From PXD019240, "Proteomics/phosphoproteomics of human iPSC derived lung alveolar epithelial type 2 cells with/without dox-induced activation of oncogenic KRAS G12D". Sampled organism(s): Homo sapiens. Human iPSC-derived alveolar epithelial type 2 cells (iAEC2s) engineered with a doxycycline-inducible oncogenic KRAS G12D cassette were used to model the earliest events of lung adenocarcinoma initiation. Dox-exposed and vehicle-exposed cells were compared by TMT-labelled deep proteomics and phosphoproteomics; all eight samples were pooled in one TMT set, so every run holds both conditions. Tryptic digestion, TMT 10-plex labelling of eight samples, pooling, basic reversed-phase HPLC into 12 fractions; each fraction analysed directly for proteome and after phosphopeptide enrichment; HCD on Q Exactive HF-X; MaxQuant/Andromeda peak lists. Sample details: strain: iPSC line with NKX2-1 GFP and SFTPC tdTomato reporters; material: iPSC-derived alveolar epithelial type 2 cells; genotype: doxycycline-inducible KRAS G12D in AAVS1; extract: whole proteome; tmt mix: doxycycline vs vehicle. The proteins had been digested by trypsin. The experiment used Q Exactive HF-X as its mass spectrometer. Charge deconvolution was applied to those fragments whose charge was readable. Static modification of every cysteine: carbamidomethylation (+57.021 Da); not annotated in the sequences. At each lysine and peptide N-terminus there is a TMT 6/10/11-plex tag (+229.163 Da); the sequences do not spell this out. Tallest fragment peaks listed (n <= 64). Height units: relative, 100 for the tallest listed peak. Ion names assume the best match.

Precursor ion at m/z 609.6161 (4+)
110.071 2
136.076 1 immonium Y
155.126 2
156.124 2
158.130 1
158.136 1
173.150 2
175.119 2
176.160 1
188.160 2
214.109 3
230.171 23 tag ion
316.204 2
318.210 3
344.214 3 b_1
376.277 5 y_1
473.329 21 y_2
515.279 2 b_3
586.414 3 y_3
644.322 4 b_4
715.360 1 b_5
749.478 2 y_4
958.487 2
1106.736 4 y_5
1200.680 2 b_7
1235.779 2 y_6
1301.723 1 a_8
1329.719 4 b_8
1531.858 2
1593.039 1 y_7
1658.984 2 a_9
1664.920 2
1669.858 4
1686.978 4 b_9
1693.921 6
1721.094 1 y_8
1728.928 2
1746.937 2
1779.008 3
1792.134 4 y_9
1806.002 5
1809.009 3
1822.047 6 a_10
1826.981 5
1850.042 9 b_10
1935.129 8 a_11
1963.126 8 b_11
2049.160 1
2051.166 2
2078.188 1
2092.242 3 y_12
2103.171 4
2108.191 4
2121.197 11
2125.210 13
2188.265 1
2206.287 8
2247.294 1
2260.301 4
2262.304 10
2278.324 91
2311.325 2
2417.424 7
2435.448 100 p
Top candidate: NGNEAQKEKYLPK
Probability: 99%
Close rivals: none
Calculated monoisotopic mass: 2434.4355 Da | Share of listed intensity explained: 51% | Cleavages seen: 11 of 12 | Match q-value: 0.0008 | Taxon: Homo sapiens | Precursor neutral mass: 2434.435 Da | Order taken from the database: G2-N3